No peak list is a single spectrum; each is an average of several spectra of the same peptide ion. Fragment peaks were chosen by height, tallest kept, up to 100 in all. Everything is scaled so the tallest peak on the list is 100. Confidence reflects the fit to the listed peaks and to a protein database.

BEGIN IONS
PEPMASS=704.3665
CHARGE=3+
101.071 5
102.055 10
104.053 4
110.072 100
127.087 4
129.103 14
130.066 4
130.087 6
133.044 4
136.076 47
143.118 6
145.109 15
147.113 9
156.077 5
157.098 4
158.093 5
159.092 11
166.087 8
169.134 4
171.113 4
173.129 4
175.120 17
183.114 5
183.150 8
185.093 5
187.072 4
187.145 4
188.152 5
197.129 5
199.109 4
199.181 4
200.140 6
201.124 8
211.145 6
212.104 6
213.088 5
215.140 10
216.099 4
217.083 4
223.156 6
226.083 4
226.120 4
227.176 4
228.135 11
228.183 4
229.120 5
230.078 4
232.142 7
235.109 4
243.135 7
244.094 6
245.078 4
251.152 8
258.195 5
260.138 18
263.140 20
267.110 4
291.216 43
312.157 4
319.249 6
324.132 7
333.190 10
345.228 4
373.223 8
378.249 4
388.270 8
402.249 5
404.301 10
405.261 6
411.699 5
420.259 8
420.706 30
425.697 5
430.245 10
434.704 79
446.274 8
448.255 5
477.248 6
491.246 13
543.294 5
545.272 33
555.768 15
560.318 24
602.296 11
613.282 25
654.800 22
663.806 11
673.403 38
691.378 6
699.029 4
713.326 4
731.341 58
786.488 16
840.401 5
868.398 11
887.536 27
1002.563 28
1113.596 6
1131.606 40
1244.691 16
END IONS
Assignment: [+144.1021]-DLGNGEHLEDTILNITGR (very strong)
Modifications: an iTRAQ 4-plex tag on the N-terminus
Backbone bonds with an ion: 15 of 17
Order taken from the database: N4-E6
Assigned peaks:
| m/z | ion |
|---|---|
| 102.055 | imm. E |
| 110.072 | imm. H |
| 145.109 | tag ion |
| 158.093 | y1-NH3 |
| 175.120 | y1 |
| 232.142 | y2 |
| 260.138 | b1 |
| 324.132 | int. GEH |
| 333.190 | y3 |
| 345.228 | a2 |
| 373.223 | b2 |
| 402.249 | a3 |
| 425.697 | b7-NH3 2+ |
| 430.245 | b3 |
| 446.274 | y4 |
| 543.294 | y5-NH3 |
| 560.318 | y5 |
| 654.800 | b11-NH3 2+ |
| 673.403 | y6 |
| 691.378 | y12 2+ |
| 713.326 | b6-NH3 |
| 786.488 | y7 |
| 887.536 | y8 |
| 1002.563 | y9 |
| 1113.596 | y10-H2O |
| 1131.606 | y10 |
| 1244.691 | y11 |

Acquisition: The analysed material came from Plasmodium falciparum. Tandem mass spectra were obtained by HCD.